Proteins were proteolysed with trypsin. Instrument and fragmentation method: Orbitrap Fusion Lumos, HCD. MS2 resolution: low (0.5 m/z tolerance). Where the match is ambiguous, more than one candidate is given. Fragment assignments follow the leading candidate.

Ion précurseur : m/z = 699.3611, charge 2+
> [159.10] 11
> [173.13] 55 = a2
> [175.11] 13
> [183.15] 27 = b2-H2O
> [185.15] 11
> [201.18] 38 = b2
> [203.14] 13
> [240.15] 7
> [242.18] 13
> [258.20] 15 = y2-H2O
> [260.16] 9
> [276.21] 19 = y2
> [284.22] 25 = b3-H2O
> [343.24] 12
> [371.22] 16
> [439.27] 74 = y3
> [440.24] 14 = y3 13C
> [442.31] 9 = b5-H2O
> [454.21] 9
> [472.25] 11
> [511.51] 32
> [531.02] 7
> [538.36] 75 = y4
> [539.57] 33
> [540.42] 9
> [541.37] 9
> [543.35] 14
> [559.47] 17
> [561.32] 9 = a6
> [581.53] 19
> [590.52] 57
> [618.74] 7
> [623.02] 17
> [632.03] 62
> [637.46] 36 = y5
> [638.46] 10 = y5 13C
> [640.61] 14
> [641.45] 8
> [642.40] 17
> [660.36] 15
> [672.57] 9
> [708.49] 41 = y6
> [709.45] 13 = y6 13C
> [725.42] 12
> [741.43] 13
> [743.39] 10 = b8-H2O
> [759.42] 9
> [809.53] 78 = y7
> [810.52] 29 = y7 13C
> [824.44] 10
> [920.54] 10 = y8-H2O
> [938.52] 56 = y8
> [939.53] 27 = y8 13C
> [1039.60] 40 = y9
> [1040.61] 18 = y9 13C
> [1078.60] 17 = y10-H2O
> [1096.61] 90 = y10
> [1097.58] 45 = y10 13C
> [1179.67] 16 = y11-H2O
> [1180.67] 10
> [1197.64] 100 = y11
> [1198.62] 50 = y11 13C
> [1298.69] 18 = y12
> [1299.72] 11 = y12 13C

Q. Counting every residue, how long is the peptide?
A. The peptide has 13 residues.

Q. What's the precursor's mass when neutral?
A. M = (m/z − 1.00728) × 2 = 1396.708 Da.

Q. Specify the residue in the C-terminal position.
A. The residue is lysine (K).

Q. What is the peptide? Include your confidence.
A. VTTGTETAVVYEK, near certain

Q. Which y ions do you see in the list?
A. y2, y3, y4, y5, y6, y7, y8, y9, y10, y11 and y12.

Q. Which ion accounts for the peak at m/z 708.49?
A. m/z 708.49, ion y6, the last 6 residues (AVVYEK), charge 1+.

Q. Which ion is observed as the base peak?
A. m/z 1197.64 is due to y11, that is, the last 11 residues (TGTETAVVYEK), charge 1+.